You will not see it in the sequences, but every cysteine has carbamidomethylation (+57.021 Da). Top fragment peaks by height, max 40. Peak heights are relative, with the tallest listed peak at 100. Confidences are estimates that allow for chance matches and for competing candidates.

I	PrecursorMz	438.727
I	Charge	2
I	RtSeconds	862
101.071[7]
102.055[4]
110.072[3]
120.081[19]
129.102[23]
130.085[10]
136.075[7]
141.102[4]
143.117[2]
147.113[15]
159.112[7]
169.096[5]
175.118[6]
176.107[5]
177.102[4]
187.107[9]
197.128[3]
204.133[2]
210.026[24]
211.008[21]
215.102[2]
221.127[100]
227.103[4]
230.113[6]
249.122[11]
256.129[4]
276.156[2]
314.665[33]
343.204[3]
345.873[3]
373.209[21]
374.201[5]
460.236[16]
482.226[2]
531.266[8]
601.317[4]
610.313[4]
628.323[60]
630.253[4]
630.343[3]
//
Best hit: TFPASPEK (prob. 99%)
Mods: none | Molecular formula: C40H61N9O13 | Calculated mass: 875.4389 Da | Bonds covered: 6 of 7 | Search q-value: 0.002 | Taxon: Bacillus subtilis | Measured neutral mass: 875.439 Da | Residues the ladder does not order: T1-F2
Assignments:
| m/z | ion |
|---|---|
| 102.055 | imm. E |
| 120.081 | imm. F |
| 129.102 | y1-H2O |
| 130.085 | y1-NH3 |
| 141.102 | int PA-CO |
| 147.113 | y1 |
| 169.096 | int PA |
| 221.127 | a2 |
| 227.103 | int PE |
| 249.122 | b2 |
| 256.129 | int PAS |
| 276.156 | y2 |
| 314.665 | y6^2 |
| 373.209 | y3 |
| 460.236 | y4 |
| 482.226 | int PASPE |
| 531.266 | y5 |
| 610.313 | y6-H2O |
| 628.323 | y6 |

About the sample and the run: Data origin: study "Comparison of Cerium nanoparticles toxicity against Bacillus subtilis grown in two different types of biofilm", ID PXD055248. The origin of the sample is Bacillus subtilis. The study compares the proteome of Bacillus subtilis grown in two biofilm modes, pellicle biofilm and swarming, and the bacterial response to cerium oxide and SiO2 nanoparticles at high and low concentrations in each mode. Shotgun proteomics was used to find differences linked to growth mode, such as sporulation, and to nanoparticle exposure, such as iron homeostasis. The sample: strain: NCIB3610. The digest was prepared with trypsin. Tandem mass spectra were obtained on Q Exactive.